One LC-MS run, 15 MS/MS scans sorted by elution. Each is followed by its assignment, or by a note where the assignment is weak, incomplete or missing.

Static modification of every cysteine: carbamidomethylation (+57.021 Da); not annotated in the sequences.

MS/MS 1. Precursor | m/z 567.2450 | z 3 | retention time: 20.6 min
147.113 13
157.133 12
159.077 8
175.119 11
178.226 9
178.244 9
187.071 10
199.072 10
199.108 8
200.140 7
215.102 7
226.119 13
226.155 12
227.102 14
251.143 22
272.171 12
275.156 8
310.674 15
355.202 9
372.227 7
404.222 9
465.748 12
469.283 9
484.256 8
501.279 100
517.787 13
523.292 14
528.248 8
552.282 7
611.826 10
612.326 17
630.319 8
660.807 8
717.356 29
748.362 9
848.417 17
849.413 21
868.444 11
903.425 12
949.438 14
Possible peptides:
#1 VDNSS[Phospho]LTGESEPQTR (prob. 0.45)
#2 VDNS[Phospho]SLTGESEPQTR (prob. 0.35)
#3 VDNSSLT[Phospho]GESEPQTR (prob. 0.15)
Ion assignments for the leading candidate: {"501.279": "y4", "717.356": "y6", "251.143": "y4(2+)", "903.425": "y8", "175.119": "y1", "404.222": "y3", "484.256": "y4-NH3", "630.319": "y5", "215.102": "b2"}

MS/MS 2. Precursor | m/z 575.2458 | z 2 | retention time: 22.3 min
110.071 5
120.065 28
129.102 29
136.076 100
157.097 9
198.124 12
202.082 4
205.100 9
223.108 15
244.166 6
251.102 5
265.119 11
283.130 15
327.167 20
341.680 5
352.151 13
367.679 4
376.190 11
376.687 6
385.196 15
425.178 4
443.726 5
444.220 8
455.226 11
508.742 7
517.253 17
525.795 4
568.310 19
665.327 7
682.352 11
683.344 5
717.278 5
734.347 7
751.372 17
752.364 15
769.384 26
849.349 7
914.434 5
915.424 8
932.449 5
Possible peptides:
#1 S[Phospho]KEQLNSYT (prob. 0.99)
Bond coverage: 2 of 8
Source protein: Neuronal membrane glycoprotein M6-b (Gpm6b, P35803)
Taxon: Mus musculus
Ion assignments: {"136.076": "immonium Y", "120.065": "y1", "769.384": "b7-H3PO4", "327.167": "b3-H3PO4", "568.310": "b5-H3PO4", "283.130": "y2", "223.108": "SY-CO internal", "385.196": "b7-H3PO4(2+)", "352.151": "y3-H2O", "198.124": "b2-H3PO4", "682.352": "b6-H3PO4", "265.119": "y2-H2O", "455.226": "b4-H3PO4", "849.349": "b7-H2O", "932.449": "b8-H3PO4", "251.102": "SY internal", "341.680": "b6-H3PO4(2+)", "202.082": "NS internal", "425.178": "b7-H2O(2+)"}

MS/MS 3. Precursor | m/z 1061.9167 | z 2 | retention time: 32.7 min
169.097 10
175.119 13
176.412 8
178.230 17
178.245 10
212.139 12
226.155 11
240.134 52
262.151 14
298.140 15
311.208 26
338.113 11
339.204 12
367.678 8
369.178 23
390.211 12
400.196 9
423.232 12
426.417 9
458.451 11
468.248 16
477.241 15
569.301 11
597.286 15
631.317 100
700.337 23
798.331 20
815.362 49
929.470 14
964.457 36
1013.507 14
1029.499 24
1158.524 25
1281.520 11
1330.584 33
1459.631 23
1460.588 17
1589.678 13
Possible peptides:
#1 VAS[Phospho]VEEGDETLDS[Phospho]PGSQSR (prob. 0.99)
Bond coverage: 6 of 18
Source protein: 1-phosphatidylinositol 4,5-bisphosphate phosphodiesterase eta-2 (Plch2, A2AP18)
Taxon: Mus musculus
Ion assignments: {"631.317": "y6", "240.134": "b3-H3PO4", "815.362": "y8-H3PO4", "1330.584": "y13-H3PO4", "1029.499": "y10-H3PO4", "700.337": "y7-H3PO4", "1459.631": "y14-H3PO4", "468.248": "b5-H3PO4", "477.241": "y4", "597.286": "b6-H3PO4", "262.151": "y2", "175.119": "y1", "390.211": "y3", "339.204": "b4-H3PO4", "338.113": "b3"}

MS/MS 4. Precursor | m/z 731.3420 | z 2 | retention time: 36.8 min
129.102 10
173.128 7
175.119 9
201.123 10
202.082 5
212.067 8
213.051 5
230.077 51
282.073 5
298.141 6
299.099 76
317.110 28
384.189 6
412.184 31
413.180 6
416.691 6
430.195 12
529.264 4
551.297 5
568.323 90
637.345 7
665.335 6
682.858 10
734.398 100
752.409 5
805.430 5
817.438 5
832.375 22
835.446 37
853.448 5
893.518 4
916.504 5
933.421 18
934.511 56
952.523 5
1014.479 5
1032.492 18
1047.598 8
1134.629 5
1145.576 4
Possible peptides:
#1 NDSIVTPS[Phospho]PPQAR (prob. 0.99)
Bond coverage: 7 of 12
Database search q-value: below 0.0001
Source protein: Mitochondrial fission factor (Mff, Q6PCP5)
Taxon: Mus musculus
Ion assignments: {"734.398": "y7-H3PO4", "568.323": "y5", "299.099": "b3-H2O", "934.511": "y9-H3PO4", "230.077": "b2", "835.446": "y8-H3PO4", "412.184": "b4-H2O", "317.110": "b3", "832.375": "y7", "1032.492": "y9", "933.421": "y8", "430.195": "b4", "201.123": "SI internal", "175.119": "y1", "1047.598": "y10-H3PO4", "212.067": "b2-H2O", "173.128": "SI-CO internal", "637.345": "y6-H3PO4", "416.691": "y7(2+)", "213.051": "b2-NH3", "551.297": "y5-NH3", "1134.629": "y11-H3PO4", "202.082": "a2", "1014.479": "y9-H2O", "1145.576": "y10", "529.264": "b5"}

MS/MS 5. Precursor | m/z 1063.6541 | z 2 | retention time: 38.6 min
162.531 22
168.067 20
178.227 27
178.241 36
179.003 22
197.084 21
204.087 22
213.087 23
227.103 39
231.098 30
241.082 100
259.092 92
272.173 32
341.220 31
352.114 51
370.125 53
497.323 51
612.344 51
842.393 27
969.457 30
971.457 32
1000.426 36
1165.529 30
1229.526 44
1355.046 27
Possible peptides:
#1 LVQRLGLTFLKPKVATWR (prob. 0.60)
Ion assignments: {"497.323": "b4", "341.220": "b3"}

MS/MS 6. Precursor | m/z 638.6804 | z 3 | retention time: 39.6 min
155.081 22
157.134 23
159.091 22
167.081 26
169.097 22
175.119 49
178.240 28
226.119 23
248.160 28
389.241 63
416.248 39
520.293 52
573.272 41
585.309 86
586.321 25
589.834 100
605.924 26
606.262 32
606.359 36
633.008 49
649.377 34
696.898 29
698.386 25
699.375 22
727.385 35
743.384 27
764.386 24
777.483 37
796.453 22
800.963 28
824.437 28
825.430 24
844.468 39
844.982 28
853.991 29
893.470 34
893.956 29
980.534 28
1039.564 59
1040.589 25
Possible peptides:
#1 KPNVIRS[Phospho]PPSLQTPATK (prob. 0.85)
Bond coverage: 5 of 16
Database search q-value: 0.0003
Source protein: Metastasis-associated protein MTA3 (Mta3, Q924K8)
Taxon: Mus musculus
Ion assignments: {"389.241": "b7-H3PO4(2+)", "1039.564": "y10", "520.293": "y10(2+)", "633.008": "precursor-NH3(3+)", "844.468": "y16-H3PO4(2+)", "416.248": "y4", "777.483": "b7-H3PO4", "893.470": "y16(2+)", "248.160": "y2", "825.430": "b15-NH3(2+)", "699.375": "b12(2+)"}

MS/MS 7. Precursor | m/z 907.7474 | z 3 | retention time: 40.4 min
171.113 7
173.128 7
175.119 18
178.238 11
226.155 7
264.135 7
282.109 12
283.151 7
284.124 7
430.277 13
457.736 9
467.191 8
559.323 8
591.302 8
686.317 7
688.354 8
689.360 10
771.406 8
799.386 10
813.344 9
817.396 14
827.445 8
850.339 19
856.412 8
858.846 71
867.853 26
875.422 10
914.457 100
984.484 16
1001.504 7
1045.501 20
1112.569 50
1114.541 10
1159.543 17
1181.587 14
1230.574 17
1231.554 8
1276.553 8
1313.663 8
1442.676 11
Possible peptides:
#1 VADEDRLGQKS[Phospho]PDANMPEEEGVVR (prob. 0.99)
Bond coverage: 16 of 23
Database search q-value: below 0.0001
Source protein: CapZ-interacting protein (Rcsd1, Q3UZA1)
Taxon: Mus musculus
Ion assignments: {"914.457": "y8", "1112.569": "b10", "1045.501": "y9", "175.119": "y1", "1159.543": "y10", "1230.574": "y11", "984.484": "b9", "1181.587": "b11-H3PO4", "817.396": "y7", "430.277": "y4", "1442.676": "y13", "799.386": "b7", "457.736": "y8(2+)", "591.302": "b11-H3PO4(2+)", "559.323": "y5", "856.412": "b8", "688.354": "y6", "686.317": "b6", "171.113": "b2", "284.124": "PDA internal"}

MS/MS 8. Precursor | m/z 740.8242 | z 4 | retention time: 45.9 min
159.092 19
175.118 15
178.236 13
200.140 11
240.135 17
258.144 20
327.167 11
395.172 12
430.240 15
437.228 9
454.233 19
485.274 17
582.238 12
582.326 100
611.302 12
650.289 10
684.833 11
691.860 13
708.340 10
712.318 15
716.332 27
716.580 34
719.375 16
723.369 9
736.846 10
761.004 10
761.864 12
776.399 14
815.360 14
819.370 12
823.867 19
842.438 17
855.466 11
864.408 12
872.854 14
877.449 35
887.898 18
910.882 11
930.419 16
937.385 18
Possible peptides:
#1 KES[Phospho]LSESRDLDGS[Phospho]YDQLTGHPPGPSK (prob. 0.40)
#2 KESLS[Phospho]ESRDLDGS[Phospho]YDQLTGHPPGPSK (prob. 0.20)
#3 KESLSES[Phospho]RDLDGS[Phospho]YDQLTGHPPGPSK (prob. 0.20)
Ion assignments for the leading candidate: {"582.326": "y6", "877.449": "y9", "716.580": "precursor-H3PO4(4+) M+1", "716.332": "precursor-H3PO4(4+)", "258.144": "b2", "240.135": "b2-H2O", "485.274": "y5", "719.375": "y7", "872.854": "b15-H3PO4(2+)", "776.399": "y8", "761.864": "y15-H3PO4(2+)", "819.370": "y16-H3PO4(2+)", "327.167": "b3-H3PO4"}

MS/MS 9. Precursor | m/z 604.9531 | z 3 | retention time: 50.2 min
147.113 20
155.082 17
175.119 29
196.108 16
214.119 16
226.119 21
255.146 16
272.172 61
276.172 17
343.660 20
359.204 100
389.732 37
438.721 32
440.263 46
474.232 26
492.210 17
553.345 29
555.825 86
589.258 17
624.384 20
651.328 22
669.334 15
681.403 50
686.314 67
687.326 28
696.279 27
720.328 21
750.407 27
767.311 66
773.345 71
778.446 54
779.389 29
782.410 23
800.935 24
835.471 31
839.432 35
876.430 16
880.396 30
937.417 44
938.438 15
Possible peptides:
#1 ATRS[Phospho]AEALGPGALVS[Phospho]PR (prob. 0.50)
#2 AT[Phospho]RSAEALGPGALVS[Phospho]PR (prob. 0.45)
Source protein: Rho GTPase-activating protein 23 (Arhgap23, Q69ZH9)
Taxon: Mus musculus
Ion assignments for the leading candidate: {"767.311": "b7", "272.172": "y2", "778.446": "y8-H3PO4", "681.403": "y7-H3PO4", "440.263": "y4-H3PO4", "937.417": "b9", "389.732": "y8-H3PO4(2+)", "839.432": "b9-H3PO4", "438.721": "y8(2+)", "835.471": "y9-H3PO4", "880.396": "b8", "553.345": "y5-H3PO4", "175.119": "y1", "779.389": "y7", "696.279": "b6", "782.410": "b8-H3PO4", "651.328": "y5", "226.119": "PGA internal", "624.384": "y6-H3PO4", "155.082": "b2-H2O", "876.430": "y8", "255.146": "y2-NH3", "669.334": "b7-H3PO4"}

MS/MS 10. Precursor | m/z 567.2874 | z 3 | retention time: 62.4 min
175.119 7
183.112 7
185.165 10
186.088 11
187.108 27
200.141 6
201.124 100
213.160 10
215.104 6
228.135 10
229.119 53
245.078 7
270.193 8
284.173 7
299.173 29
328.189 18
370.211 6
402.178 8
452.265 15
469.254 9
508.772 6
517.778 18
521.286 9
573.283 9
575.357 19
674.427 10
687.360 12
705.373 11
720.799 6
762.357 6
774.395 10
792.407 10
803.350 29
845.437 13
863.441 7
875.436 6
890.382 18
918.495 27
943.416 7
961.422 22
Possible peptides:
#1 DLVLANLASPSS[Phospho]PAHK (prob. 0.95)
Bond coverage: 7 of 15
Source protein: Telomeric repeat-binding factor 2 (Terf2, O35144)
Taxon: Mus musculus
Ion assignments: {"201.124": "a2", "229.119": "b2", "299.173": "LAN internal", "803.350": "y7", "961.422": "y9", "890.382": "y8", "328.189": "b3", "452.265": "y4", "705.373": "y7-H3PO4", "186.088": "AN internal", "792.407": "y8-H3PO4", "213.160": "LV internal", "228.135": "NL internal", "185.165": "LV-CO internal", "521.286": "y5-H3PO4", "402.178": "y7(2+)", "863.441": "y9-H3PO4", "943.416": "y9-H2O", "284.173": "y2", "200.141": "NL-CO internal", "370.211": "ANLA internal"}

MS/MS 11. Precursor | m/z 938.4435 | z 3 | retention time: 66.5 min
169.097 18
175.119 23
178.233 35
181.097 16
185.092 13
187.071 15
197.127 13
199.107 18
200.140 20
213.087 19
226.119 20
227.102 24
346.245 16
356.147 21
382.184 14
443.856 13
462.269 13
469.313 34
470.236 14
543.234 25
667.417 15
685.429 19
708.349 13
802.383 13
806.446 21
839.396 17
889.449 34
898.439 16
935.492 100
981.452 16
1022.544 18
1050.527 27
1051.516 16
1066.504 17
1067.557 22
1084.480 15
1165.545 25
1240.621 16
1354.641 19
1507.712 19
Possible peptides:
#1 KLQVPTPEEMSNLT[Phospho]PESS[Phospho]PELAKK (prob. 0.65)
#2 KLQVPTPEEMSNLT[Phospho]PES[Phospho]SPELAKK (prob. 0.15)
#3 KLQVPTPEEMS[Phospho]NLTPESS[Phospho]PELAKK (prob. 0.05)
Source protein: Serine/threonine-protein kinase BRSK2 (Brsk2, Q69Z98)
Taxon: Mus musculus
Ion assignments for the leading candidate: {"469.313": "b4", "1165.545": "y10", "1067.557": "y10-H3PO4", "356.147": "PEE internal", "685.429": "y6", "1354.641": "b12", "1022.544": "b9", "981.452": "b17(2+)", "1240.621": "b11", "346.245": "y3", "667.417": "b6", "470.236": "y8(2+)"}
Probable second peptide in the scan: HGGYQPSDEHKTDLNPDNLQGGDDLDPNYVLSSR (4+, m/z 939.19): y1 175.119, y4 462.269, b5 543.234, y8 935.492, y9 1050.527

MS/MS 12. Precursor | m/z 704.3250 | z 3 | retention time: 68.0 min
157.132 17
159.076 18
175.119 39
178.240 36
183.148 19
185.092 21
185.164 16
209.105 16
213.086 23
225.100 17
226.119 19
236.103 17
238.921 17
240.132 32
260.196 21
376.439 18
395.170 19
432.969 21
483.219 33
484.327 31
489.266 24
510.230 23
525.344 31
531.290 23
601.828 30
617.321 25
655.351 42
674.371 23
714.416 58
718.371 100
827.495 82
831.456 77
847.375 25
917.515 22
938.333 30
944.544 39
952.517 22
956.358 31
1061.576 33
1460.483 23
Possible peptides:
#1 SPSQGDEDS[Phospho]ALILTQDNLK (prob. 0.35)
#2 SPS[Phospho]QGDEDSALILTQDNLK (prob. 0.35)
#3 S[Phospho]PSQGDEDSALILTQDNLK (prob. 0.20)
Source protein: Phosphatidylinositol-3-phosphate phosphatase MTMR7 (Mtmr7, Q9Z2C9)
Taxon: Mus musculus
Ion assignments for the leading candidate: {"718.371": "y6", "831.456": "y7", "944.544": "y8", "956.358": "b10-H3PO4", "617.321": "y5", "489.266": "y4", "185.092": "b2", "260.196": "y2"}

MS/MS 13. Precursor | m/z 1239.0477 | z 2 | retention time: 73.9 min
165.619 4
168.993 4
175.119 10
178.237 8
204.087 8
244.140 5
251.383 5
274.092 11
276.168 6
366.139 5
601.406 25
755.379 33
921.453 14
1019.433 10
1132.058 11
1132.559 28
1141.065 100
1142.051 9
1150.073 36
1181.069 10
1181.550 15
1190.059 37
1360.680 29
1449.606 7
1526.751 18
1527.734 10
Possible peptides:
#1 SRQSLNS[Phospho]PS[Phospho]PGETEMDLLVTR (prob. 0.75)
#2 SRQS[Phospho]LNSPS[Phospho]PGETEMDLLVTR (prob. 0.10)
Ion assignments for the leading candidate: {"1190.059": "precursor-H3PO4(2+)", "755.379": "b7-H3PO4", "1360.680": "y12", "601.406": "y5", "1526.751": "y14-H3PO4", "1019.433": "b9-H3PO4", "175.119": "y1", "276.168": "y2", "244.140": "b2"}

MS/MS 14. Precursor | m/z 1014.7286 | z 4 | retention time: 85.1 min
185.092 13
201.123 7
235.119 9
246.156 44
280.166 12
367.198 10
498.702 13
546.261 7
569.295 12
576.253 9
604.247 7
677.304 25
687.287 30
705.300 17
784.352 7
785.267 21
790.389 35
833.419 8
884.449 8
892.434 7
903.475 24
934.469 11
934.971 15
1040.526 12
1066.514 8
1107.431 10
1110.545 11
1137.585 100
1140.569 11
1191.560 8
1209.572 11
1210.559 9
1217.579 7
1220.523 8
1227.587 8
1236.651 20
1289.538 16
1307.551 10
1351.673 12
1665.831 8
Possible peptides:
#1 EPS[Phospho]GNHTPPQLSPSLSQSTYTTGGSLDVPHIIMQGDAR (prob. 0.55)
#2 EPSGNHT[Phospho]PPQLSPSLSQSTYTTGGSLDVPHIIMQGDAR (prob. 0.25)
#3 EPSGNHTPPQLS[Phospho]PSLSQSTYTTGGSLDVPHIIMQGDAR (prob. 0.05)
Source protein: Ankyrin repeat and sterile alpha motif domain-containing protein 1B (Anks1b, Q8BIZ1)
Taxon: Mus musculus
Ion assignments for the leading candidate: {"1137.585": "y10", "246.156": "y2", "790.389": "y7", "677.304": "y6", "903.475": "y8", "785.267": "b7-H2O", "1236.651": "y11", "705.300": "b7-H3PO4", "934.971": "y18(2+) M+1", "185.092": "SP internal", "1351.673": "y12", "1040.526": "y9", "569.295": "y10(2+)", "934.469": "y18(2+)", "1107.431": "b10-H2O", "1307.551": "b12-H2O", "235.119": "PH internal", "833.419": "y16(2+)", "1665.831": "y16", "1220.523": "b11-H2O", "1227.587": "b12-H3PO4", "1066.514": "y20(2+)", "201.123": "LS internal", "546.261": "y5", "604.247": "b6-H3PO4", "1217.579": "y23(2+)"}

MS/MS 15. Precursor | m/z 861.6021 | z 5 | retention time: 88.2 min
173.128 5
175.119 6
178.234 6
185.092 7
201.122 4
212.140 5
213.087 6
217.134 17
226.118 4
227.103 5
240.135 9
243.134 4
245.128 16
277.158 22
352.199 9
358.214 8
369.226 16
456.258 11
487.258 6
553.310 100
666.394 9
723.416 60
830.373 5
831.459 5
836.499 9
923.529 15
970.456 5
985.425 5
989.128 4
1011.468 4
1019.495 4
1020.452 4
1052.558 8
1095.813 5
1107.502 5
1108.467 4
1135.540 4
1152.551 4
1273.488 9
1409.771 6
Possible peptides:
#1 GS[Phospho]LDSDNDDEKDPQHSSNATHHADKIPFLESLGLPSPPR (prob. 0.20)
#2 GSLDSDNDDEKDPQHS[Phospho]SNATHHADKIPFLESLGLPSPPR (prob. 0.20)
#3 GSLDSDNDDEKDPQHSS[Phospho]NATHHADKIPFLESLGLPSPPR (prob. 0.20)
#4 GSLDS[Phospho]DNDDEKDPQHSSNATHHADKIPFLESLGLPSPPR (prob. 0.20)
Ion assignments for the leading candidate: {"553.310": "y5", "723.416": "y7", "277.158": "y5(2+)", "217.134": "PF-CO internal", "245.128": "PF internal", "369.226": "y3", "923.529": "y9", "456.258": "y4", "836.499": "y8", "1273.488": "b12-H3PO4", "352.199": "y3-NH3", "666.394": "y6", "240.135": "b3-H3PO4", "358.214": "IPF internal", "185.092": "PS internal", "175.119": "y1", "487.258": "PFLE internal", "213.087": "DP internal", "1409.771": "y13", "173.128": "SL-CO internal", "226.118": "PQ internal", "243.134": "LE internal", "201.122": "SL internal"}

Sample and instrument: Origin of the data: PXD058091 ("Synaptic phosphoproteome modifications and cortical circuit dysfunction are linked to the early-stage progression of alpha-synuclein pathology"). The sample comes from Mus musculus. Protein digestion was performed with trypsin. Fragment spectra were generated by HCD and measured on Orbitrap Fusion Lumos.